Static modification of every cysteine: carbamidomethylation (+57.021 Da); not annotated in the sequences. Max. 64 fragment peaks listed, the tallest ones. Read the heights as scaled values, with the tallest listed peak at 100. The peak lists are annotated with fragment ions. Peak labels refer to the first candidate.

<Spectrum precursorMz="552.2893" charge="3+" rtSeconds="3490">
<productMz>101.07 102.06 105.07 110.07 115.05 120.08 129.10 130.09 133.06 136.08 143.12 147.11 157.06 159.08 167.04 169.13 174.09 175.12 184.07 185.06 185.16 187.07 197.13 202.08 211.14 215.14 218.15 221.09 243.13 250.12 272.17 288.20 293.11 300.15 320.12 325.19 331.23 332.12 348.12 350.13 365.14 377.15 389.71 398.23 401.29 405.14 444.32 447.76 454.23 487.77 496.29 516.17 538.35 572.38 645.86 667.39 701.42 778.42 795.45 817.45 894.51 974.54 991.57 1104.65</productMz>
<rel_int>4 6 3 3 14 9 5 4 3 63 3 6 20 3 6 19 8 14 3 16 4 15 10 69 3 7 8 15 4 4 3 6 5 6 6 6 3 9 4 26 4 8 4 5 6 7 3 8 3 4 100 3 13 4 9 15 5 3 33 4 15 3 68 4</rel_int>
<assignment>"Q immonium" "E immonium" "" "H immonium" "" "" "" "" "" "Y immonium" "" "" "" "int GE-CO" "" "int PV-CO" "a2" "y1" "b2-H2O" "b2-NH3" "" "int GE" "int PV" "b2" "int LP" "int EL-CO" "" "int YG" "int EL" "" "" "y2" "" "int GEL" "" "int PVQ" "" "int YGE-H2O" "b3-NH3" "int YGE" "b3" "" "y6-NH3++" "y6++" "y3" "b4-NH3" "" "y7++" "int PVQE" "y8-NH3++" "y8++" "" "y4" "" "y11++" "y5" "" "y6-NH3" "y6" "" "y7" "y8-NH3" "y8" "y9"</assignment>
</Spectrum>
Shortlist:
  SNYGELPVQEHLLR [99%]
Molecular formula: C73H115N21O23; Mass error: -0.8 ppm; Explained intensity: 82%; Bond coverage: 11 of 13; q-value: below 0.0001; Protein's organism: Mus musculus; Neutral mass: 1653.846 Da; Residues the ladder does not order: S1-N2, G4-E5

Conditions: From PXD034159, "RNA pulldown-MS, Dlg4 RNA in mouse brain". Species of origin: Mus musculus. The sample: material: brain lysate; extract: RNA pulldown eluate (biotin elution). The digestion used trypsin. Instrument used: Q Exactive HF.